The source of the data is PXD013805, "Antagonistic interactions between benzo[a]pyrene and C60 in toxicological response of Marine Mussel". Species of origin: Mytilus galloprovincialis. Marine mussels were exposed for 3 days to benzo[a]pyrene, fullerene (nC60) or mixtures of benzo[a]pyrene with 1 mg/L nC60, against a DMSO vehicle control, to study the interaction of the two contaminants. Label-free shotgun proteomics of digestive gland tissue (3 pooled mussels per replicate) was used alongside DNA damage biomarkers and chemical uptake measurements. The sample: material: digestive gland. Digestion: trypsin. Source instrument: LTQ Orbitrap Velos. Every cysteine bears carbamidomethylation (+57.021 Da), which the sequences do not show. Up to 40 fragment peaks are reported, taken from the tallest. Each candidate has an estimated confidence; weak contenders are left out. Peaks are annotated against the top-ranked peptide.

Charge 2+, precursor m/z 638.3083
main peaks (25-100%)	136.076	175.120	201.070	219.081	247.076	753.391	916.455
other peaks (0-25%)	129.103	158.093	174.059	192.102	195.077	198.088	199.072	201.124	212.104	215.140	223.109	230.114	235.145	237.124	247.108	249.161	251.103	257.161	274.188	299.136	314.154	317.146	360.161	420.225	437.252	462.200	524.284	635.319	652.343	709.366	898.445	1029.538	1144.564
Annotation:
imm. Y	136.08
y1-NH3	158.09
y1	175.12
int. TQ-H2O	212.10
a2	219.08
int. SY-CO	223.11
int. TQ	230.11
b2	247.08
int. SY	251.10
y2-NH3	257.16
y2	274.19
int. TQS-H2O	299.14
int. TQS	317.15
b3	360.16
y3-NH3	420.23
y3	437.25
y4	524.28
y5-NH3	635.32
y5	652.34
y6	753.39
y7-H2O	898.45
y7	916.46
y8	1029.54
y9	1144.56
Proposed peptide: MDLYTQSYVR (confidence 99%)
PTMs: none | Molecular formula: C56H86N14O18S | Mass error: +4.3 ppm | Matched intensity: 77% | Bonds covered: 9 of 9 | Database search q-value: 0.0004 | Protein: Low-density lipoprotein receptor-related protein 4 (MGAL_10B056357, A0A8B6F3V9) | Species: Mytilus galloprovincialis | Precursor neutral mass: 1274.602 Da